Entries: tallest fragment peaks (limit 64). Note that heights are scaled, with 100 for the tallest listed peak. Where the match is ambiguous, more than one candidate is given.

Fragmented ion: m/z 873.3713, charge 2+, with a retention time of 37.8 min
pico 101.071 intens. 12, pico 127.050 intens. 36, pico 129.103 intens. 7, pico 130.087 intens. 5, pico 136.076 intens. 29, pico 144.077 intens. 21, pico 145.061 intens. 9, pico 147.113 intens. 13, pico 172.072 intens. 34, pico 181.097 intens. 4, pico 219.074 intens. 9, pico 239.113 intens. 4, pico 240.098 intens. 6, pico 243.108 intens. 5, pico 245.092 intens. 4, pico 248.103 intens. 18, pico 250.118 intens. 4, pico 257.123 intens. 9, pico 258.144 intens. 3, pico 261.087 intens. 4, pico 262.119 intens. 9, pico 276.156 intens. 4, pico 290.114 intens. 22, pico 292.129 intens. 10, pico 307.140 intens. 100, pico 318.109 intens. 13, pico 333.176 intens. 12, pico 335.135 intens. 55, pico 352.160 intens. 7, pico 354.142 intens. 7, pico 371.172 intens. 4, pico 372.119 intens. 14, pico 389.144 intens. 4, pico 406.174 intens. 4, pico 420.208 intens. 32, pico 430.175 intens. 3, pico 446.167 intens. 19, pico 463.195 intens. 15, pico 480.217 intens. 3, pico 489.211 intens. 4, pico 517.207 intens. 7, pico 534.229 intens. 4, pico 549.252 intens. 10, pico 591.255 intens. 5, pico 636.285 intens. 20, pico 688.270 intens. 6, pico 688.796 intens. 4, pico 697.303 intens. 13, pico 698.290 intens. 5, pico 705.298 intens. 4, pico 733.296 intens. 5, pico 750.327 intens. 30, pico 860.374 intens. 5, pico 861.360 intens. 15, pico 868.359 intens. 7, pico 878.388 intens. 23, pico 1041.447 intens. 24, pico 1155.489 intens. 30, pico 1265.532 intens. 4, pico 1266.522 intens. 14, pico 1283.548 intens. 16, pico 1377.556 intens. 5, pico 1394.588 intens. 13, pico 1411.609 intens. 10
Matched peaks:
- Imm-Q, 101.071
- int SG-H2O, 127.050
- y1-H2O, 129.103
- y1-NH3, 130.087
- Imm-Y, 136.076
- a1, 144.077
- int SG, 145.061
- y1, 147.113
- b1, 172.072
- int QN, 243.108
- int QQ, 257.123
- y2-H2O, 258.144
- y2, 276.156
- int YQ, 292.129
- a2, 307.140
- b2-NH3, 318.109
- y3, 333.176
- b2, 335.135
- int QNY, 406.174
- y4, 420.208
- b3-NH3, 446.167
- b3, 463.195
- int YQQN, 534.229
- y5, 549.252
- b4, 591.255
- y6, 636.285
- b5-NH3, 688.270
- y12-H2O++, 697.303
- b5, 705.298
- y7-NH3, 733.296
- y7, 750.327
- y8-H2O, 860.374
- y8-NH3, 861.360
- b6, 868.359
- y8, 878.388
- y9, 1041.447
- y10, 1155.489
- y11-H2O, 1265.532
- y11-NH3, 1266.522
- y11, 1283.548
- y12-NH3, 1394.588
- y12, 1411.609
Best candidate: [Carbamidomethyl]-NYQQNYQNSESGEK [80%]
Observed mass: 1744.728 Da

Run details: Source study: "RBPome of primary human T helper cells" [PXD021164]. Taxon: Homo sapiens. Proteins were digested with trypsin. Note that the data were acquired on Q Exactive HF with HCD fragmentation.